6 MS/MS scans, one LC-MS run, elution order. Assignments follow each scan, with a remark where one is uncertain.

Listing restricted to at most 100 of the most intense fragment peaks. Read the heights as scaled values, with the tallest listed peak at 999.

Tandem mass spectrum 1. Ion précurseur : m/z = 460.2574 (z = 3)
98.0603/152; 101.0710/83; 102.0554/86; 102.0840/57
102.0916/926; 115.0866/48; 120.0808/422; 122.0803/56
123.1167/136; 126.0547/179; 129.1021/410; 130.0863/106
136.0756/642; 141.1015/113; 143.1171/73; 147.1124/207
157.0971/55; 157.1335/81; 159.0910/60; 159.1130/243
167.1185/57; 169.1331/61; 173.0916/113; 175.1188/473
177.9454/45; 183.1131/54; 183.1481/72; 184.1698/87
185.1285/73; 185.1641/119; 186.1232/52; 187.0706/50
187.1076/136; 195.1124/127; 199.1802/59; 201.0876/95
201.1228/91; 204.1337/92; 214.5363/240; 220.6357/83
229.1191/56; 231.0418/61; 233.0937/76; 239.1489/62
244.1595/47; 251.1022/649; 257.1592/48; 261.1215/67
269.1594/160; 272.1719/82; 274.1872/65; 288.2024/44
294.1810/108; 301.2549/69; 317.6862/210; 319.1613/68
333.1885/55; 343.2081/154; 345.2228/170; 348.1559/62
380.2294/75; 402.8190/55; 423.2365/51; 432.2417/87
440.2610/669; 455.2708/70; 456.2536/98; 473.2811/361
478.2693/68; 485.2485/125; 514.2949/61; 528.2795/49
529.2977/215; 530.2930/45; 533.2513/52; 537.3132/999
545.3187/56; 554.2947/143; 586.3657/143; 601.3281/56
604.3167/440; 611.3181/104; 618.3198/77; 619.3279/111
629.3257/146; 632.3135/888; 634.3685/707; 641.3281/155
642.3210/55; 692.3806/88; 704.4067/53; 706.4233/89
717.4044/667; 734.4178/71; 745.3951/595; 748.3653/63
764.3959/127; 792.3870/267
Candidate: LREETYLQAVR selected as M+1 (probable, 95%)
Intensity explained: 18%
Backbone bonds with an ion: 7 of 10
Neutral mass: 1377.750 Da (M+1 peak)
Fragment matches:
ion	m/z
y1	175.1188
y2	274.1872
y3	345.2228
y4	473.2811
y5	586.3657
b4	528.2795
b5	629.3257
b6	792.3870
y2-NH3	257.1592
y4-H2O	455.2708
y4-NH3	456.2536
b5-H2O	611.3181
a5	601.3281
a6	764.3959
imm(Q)	101.0710
imm(E)	102.0554
imm(Y)	136.0756

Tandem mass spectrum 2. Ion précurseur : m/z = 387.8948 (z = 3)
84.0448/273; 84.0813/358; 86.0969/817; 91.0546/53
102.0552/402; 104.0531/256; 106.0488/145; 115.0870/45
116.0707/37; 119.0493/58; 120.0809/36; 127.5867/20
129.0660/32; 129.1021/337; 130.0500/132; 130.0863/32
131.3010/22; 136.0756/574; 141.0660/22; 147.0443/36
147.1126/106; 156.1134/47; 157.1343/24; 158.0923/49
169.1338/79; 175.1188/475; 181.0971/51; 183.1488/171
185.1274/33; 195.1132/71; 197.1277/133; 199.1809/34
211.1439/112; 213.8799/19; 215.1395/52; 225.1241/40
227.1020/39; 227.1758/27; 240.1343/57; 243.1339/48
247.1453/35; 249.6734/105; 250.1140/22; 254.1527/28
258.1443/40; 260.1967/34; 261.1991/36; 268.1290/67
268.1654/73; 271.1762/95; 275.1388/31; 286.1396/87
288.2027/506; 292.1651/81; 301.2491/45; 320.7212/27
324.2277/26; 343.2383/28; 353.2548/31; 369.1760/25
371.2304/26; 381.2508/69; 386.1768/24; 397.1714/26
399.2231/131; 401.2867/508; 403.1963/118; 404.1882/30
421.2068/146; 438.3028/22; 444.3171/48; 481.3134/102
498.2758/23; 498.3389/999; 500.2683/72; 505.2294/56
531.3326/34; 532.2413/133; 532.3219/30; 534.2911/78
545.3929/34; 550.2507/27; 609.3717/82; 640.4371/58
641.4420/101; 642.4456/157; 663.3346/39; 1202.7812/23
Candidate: YKELEPLLR selected as M+1 (secure, 99%)
Intensity explained: 66%
Backbone bonds with an ion: 7 of 8
Neutral mass: 1160.663 Da (M+1 peak)
Fragment matches:
ion	m/z
y1	175.1188
y2	288.2027
y3	401.2867
y4	498.3389
y4²⁺	249.6734
b2	292.1651
b3	421.2068
b4	534.2911
b5	663.3346
y1-NH3	158.0923
y2-NH3	271.1762
y4-NH3	481.3134
y5-H2O	609.3717
b2-NH3	275.1388
b3-H2O	403.1963
internal-PL-CO	183.1488
internal-LL-CO	199.1809
internal-PL	211.1439
internal-EL-CO	215.1395
internal-EL-H2O	225.1241
internal-EP	227.1020
internal-LL	227.1758
internal-KE-H2O	240.1343
internal-EL	243.1339
internal-KE	258.1443
internal-PLL	324.2277
internal-KEL	371.2304
internal-KELE	500.2683
imm(E-H2O)	84.0448
imm(K-NH3)	84.0813
imm(L/I)	86.0969
imm(E)	102.0552
imm(Y)	136.0756

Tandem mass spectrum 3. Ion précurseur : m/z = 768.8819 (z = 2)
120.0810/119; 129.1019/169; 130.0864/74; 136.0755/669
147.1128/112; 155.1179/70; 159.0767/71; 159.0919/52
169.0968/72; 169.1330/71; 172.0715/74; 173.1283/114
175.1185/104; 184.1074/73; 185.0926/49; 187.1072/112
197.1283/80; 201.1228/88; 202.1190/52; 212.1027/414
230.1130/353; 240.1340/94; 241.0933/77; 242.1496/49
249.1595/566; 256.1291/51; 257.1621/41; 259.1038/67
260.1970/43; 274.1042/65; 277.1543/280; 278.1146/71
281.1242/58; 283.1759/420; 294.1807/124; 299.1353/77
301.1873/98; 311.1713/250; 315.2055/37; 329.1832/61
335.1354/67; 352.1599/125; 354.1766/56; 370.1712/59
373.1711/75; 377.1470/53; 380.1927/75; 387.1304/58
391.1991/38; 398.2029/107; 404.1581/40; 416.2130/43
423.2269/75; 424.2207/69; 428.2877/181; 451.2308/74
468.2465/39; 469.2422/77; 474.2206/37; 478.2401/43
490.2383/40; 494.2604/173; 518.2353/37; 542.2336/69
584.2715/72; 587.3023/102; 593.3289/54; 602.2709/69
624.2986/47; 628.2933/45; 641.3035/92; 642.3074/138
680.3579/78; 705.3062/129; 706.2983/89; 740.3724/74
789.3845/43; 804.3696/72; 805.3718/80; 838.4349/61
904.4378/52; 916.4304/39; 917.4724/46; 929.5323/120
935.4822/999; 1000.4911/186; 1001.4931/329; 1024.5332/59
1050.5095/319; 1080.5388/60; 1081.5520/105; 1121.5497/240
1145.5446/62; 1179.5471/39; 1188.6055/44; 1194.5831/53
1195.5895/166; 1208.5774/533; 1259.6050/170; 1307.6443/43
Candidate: AGTVSADP[Oxidation]AASVAEFK (uncertain, 60%)
Neutral mass: 1535.749 Da
Fragment matches:
ion	m/z
y1	147.1128
y2	294.1807
y3	423.2269
y4	494.2604
y5	593.3289
y6	680.3579
y9	935.4822
y9²⁺	468.2465
y10	1050.5095
y11	1121.5497
y12	1208.5774
y13	1307.6443
b3	230.1130
b4	329.1832
b5	416.2130
y1-H2O	129.1019
y1-NH3	130.0864
y2-NH3	277.1543
y9-H2O	917.4724
b3-H2O	212.1027
b4-H2O	311.1713
b5-H2O	398.2029
b6-H2O	469.2422
b7-H2O	584.2715
a3	202.1190
a4	301.1873
internal-P[Oxidation]AA	256.1291
internal-SAD	274.1042
internal-VSAD	373.1711
imm(F)	120.0810

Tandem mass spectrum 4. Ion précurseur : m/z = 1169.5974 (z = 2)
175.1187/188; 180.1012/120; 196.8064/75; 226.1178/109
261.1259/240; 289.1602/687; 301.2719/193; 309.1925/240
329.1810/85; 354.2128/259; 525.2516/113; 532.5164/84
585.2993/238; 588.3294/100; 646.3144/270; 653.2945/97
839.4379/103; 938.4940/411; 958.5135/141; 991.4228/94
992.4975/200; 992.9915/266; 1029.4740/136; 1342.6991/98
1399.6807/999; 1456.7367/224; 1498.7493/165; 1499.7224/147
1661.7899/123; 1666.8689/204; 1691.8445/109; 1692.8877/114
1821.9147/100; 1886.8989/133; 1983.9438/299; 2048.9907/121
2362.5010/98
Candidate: KGPAPPQYVPTQAQLDELDGGR selected as M+1 (probable, 90%)
Intensity explained: 65%
Backbone bonds with an ion: 8 of 21
Neutral mass: 2337.180 Da (M+1 peak)
Fragment matches:
ion	m/z
y1	175.1187
y3	289.1602
y6	646.3144
y13	1399.6807
y14	1498.7493
y15	1661.7899
y17	1886.8989
y18	1983.9438
y18²⁺	992.4975
b4	354.2128
b8	839.4379
b9	938.4940
b16	1691.8445
b19	2048.9907
b18-H2O²⁺	958.5135
internal-PQ	226.1178
internal-PPQYV	585.2993
y18²⁺ M+1	992.9915

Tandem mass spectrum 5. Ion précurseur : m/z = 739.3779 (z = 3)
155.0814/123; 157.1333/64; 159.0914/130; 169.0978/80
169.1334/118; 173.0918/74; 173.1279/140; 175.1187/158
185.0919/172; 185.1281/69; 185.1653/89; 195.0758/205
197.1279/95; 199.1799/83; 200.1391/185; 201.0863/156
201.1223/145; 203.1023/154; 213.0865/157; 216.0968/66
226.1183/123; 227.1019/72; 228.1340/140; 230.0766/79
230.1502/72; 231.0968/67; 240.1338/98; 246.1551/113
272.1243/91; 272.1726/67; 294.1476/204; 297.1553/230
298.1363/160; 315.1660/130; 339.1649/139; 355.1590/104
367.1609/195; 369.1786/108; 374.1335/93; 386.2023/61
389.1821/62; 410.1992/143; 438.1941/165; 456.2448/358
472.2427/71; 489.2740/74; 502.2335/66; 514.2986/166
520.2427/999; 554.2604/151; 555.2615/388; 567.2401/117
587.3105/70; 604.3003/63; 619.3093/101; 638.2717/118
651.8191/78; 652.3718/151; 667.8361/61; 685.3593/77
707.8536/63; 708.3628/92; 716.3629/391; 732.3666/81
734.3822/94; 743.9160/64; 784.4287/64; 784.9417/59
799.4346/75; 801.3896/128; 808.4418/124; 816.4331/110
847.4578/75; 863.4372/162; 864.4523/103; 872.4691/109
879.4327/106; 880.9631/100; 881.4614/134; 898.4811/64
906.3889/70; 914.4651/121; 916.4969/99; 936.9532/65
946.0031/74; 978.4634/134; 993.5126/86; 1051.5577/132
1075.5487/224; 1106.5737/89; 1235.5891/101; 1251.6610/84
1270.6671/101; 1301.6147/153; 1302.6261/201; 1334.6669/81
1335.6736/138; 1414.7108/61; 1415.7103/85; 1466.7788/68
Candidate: no peptide assigned
Neutral mass: 2215.112 Da

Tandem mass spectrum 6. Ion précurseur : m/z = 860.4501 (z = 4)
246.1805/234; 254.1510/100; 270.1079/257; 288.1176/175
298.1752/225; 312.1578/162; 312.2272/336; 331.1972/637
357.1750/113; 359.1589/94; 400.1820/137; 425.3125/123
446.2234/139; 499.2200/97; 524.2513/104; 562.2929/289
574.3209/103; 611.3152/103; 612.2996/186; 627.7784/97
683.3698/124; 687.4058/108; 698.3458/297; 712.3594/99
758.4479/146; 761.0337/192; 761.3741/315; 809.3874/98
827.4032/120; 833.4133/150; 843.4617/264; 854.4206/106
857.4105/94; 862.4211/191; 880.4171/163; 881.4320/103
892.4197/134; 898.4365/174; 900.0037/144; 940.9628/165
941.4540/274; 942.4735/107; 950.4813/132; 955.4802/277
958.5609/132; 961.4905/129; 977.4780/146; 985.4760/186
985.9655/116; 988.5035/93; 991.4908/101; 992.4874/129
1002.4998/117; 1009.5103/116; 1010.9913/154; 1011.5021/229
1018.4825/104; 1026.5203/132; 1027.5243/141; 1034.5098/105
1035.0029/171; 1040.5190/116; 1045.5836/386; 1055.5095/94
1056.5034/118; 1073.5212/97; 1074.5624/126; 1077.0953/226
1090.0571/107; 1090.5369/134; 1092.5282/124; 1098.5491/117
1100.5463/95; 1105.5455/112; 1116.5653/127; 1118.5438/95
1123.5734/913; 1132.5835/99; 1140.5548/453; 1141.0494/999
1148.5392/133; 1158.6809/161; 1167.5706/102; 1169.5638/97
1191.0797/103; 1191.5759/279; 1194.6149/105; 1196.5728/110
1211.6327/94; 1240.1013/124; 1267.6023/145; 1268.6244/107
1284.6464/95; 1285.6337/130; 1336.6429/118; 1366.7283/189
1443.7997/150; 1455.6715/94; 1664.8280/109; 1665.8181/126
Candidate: VIVIYNDNGQVSLPTGTPSAGGTAPAGSLSAYTTR selected as M+3 (probable, 90%)
Intensity explained: 24%
Backbone bonds with an ion: 12 of 34
Neutral mass: 3437.771 Da (M+3 peak)
Fragment matches:
ion	m/z
y5	611.3152
y6	698.3458
y9	955.4802
y10	1026.5203
y11	1123.5734
y11²⁺	562.2929
y12	1194.6149
y18	1664.8280
y22²⁺	1010.9913
b3	312.2272
b4	425.3125
b9	988.5035
b10	1116.5653
y8-NH3	881.4320
b10-H2O	1098.5491
b12-H2O	1284.6464
b12-NH3	1285.6337
internal-SLP	298.1752
internal-PTGT	357.1750
y10 M+1	1027.5243
y18 M+1	1665.8181

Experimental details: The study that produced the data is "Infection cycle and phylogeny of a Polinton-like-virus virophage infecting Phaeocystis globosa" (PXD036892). The study isolates and characterises a virophage (PgVV-14T) that co-infects the alga Phaeocystis globosa together with the giant virus PgV-14T. Proteomics was done on purified viral particles, a virophage-only lysate, and infected versus control cells at early, middle and late infection (4, 6 and 8 h). Sample details: method: Q Exactive HF. Protease used: trypsin. The peptide ions were fragmented by HCD.